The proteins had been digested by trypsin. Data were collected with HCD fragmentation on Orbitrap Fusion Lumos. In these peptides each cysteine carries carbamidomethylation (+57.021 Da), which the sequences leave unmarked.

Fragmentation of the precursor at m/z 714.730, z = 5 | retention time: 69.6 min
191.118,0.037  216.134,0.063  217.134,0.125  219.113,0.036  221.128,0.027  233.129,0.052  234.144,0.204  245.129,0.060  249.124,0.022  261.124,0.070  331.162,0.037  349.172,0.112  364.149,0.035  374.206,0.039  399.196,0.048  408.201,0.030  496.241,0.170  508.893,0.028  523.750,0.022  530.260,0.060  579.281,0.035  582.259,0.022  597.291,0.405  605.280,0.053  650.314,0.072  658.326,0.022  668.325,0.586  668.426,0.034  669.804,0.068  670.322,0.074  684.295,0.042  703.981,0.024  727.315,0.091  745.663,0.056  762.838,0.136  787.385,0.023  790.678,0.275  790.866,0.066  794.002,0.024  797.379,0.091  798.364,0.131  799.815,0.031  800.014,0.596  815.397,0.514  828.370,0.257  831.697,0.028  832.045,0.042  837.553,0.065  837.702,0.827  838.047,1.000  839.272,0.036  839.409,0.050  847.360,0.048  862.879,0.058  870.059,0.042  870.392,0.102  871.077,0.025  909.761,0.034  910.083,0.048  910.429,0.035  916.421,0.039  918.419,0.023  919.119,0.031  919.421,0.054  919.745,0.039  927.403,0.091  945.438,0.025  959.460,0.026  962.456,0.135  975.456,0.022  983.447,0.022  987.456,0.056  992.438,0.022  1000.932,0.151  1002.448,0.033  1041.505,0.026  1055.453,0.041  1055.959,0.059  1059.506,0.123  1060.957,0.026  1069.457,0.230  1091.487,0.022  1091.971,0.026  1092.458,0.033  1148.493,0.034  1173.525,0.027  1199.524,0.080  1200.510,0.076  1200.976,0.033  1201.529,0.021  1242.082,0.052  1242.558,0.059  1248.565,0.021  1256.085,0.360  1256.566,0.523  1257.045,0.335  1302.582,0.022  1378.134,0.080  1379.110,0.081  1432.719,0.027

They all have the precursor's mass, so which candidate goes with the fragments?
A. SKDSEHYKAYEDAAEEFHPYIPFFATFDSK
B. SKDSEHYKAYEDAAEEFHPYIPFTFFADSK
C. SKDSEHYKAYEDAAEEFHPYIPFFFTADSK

Answer: A
b and y ions matched to peaks: 33 for A, 31 for B and 31 for C.

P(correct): 0.99
Fragment assignments: b(21)+++ 837.702 | b(20)+++ 800.014 | y(6) 668.325 | y(7) 815.397 | y(5) 597.291 | b(18)++ 1069.457 | y(2) 234.144 | y(4) 496.241 | b(17)++ 1000.932 | b(13)++ 762.838 | y(8) 962.456 | b(14)++ 798.364 | internal PF-CO 217.134 | y(9) 1059.506 | y(3) 349.172 | b(22)+++ iso1 870.392 | b(16)++ 927.403 | y(7)-H2O 797.379 | b(12)++ 727.315 | b(23)++ 1378.134 | b(20)++ 1199.524 | y(6)-H2O 650.314 | internal PY 261.124 | b(11)++ 669.804 | b(2) 216.134 | y(9)++ 530.260 | internal PF 245.129 | b(15)++ 862.879 | b(19)+++ 745.663 | b(10)++ 605.280 | internal PY-CO 233.129 | b(7) 847.360 | y(7)-H2O++ 399.196 | b(6) 684.295 | b(22)+++ 870.059 | internal PYI 374.206 | b(3) 331.162 | internal FA-CO 191.118 | internal FA 219.113 | y(5)-H2O 579.281 | internal AYE 364.149 | y(7)++ 408.201 | b(13)+++ 508.893 | y(12) 1432.719 | internal TF-CO 221.128 | y(9)-H2O 1041.505 | b(18)-NH3++ 1060.957 | y(8)-NH3 945.438 | b(9)++ 523.750 | internal TF 249.124 | b(8) 975.456